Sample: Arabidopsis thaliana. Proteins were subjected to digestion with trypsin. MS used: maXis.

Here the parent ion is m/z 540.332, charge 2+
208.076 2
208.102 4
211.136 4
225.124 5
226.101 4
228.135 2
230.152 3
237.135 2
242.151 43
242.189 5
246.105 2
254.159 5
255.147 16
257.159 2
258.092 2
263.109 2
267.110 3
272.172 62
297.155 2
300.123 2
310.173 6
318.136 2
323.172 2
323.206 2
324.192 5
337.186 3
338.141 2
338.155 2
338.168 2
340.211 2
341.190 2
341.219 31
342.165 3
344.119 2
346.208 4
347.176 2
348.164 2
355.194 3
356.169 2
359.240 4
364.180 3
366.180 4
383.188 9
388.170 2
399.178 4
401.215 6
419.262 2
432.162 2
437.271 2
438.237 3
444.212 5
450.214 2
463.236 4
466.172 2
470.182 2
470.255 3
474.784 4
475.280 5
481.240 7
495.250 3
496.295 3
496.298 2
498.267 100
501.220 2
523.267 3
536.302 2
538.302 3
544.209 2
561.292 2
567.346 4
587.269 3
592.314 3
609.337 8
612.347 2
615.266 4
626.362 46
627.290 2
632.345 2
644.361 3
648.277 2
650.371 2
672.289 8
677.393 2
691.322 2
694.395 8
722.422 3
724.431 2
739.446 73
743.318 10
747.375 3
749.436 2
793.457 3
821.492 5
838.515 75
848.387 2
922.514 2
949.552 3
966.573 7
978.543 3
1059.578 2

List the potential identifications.
1. LQVLKPEPR	near certain

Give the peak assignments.
225.12 = b2-NH3 | 228.14 = QV internal | 242.15 = b2 | 254.16 = y2-H2O | 255.15 = y2-NH3 | 272.17 = y2 | 323.21 = b3-H2O | 324.19 = b3-NH3 | 341.22 = b3 | 401.22 = y3 | 437.27 = b4-NH3 | 474.78 = y8-H2O++ | 475.28 = y8-NH3++ | 481.24 = y4-NH3 | 498.27 = y4 | 609.34 = y5-NH3 | 626.36 = y5 | 722.42 = y6-NH3 | 739.45 = y6 | 821.49 = y7-NH3 | 838.52 = y7 | 949.55 = y8-NH3 | 966.57 = y8